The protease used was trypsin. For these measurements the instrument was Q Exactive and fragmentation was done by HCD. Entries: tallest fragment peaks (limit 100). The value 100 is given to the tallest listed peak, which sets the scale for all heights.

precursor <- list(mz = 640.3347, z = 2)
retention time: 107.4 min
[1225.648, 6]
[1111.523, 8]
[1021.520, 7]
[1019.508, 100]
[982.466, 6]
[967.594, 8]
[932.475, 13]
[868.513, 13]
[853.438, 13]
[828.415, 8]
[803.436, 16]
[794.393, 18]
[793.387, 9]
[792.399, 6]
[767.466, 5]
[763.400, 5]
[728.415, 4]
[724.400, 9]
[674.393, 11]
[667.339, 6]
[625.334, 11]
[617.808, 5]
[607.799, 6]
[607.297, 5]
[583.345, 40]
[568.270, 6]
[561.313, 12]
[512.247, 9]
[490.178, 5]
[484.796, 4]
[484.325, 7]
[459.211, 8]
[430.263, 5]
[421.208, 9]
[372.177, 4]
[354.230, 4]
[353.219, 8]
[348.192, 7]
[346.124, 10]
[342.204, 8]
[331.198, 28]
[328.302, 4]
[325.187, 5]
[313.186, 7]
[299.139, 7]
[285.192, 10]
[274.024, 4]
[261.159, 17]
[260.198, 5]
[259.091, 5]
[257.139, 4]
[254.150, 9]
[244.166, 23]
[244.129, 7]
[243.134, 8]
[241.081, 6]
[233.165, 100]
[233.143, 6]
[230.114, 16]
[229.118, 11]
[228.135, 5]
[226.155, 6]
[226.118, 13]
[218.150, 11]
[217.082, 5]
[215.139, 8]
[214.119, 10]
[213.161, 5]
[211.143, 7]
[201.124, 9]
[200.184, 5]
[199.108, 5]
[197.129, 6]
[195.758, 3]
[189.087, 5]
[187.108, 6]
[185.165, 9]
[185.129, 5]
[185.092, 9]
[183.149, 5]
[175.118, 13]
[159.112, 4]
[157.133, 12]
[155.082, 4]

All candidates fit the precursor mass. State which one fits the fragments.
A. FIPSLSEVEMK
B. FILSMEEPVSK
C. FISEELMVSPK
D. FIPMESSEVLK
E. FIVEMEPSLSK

C: FISEELMVSPK.

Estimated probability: 99%
Matched peaks: y2-18 (226.155), a2 (233.165), y2 (244.166), b2 (261.159), y3-18 (313.186), y3 (331.198), SEE internal (346.124), b3 (348.192), EEL internal (372.177), y4 (430.263), ISEE internal (459.211), y5 (561.313), y6 (674.393), y7 (803.436), y8 (932.475), y9 (1019.508)